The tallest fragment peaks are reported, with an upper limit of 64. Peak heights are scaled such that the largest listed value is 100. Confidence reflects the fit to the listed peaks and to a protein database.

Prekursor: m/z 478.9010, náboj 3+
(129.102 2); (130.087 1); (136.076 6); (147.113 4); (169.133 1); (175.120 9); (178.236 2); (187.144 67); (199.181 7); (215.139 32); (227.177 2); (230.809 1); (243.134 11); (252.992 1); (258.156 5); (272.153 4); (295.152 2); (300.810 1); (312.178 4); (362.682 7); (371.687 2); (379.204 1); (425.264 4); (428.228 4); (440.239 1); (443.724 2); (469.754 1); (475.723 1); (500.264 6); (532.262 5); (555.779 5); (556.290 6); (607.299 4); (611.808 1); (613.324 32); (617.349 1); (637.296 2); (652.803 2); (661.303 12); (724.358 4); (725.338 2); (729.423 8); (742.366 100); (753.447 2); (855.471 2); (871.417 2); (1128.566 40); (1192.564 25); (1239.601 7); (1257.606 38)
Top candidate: LEELEVDREM[Oxidation]R (99%)
Modifications: oxidation on M10 | Molecular formula: C58H99N17O23S | Share of listed intensity explained: 40% | Bonds covered: 6 of 10
Identified fragments:
y1 175.120
a2 215.139
b2 243.134
y2-CH4SO 258.156
y4-H2O++ 295.152
y7-CH4SO++ 443.724
y7++ 475.723
y8-CH4SO++ 500.264
y8++ 532.262
y4 607.299
y10-NH3++ 652.803
y10++ 661.303
y9-CH4SO 1128.566
y9 1192.564
y10-CH4SO 1257.606

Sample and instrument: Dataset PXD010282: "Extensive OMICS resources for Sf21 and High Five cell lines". The study covers Spodoptera frugiperda and Trichoplusia ni. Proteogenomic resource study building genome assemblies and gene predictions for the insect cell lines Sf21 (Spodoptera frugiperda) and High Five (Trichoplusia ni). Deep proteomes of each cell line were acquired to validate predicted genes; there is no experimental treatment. The sample: strain: High Five; material: cells; extract: tryptic peptides, high pH reversed-phase prefractionated; method: MaxQuant Andromeda peak list, HCD FTMS. The protease used was trypsin. The software merged each recognised isotope cluster into one peak at charge 1.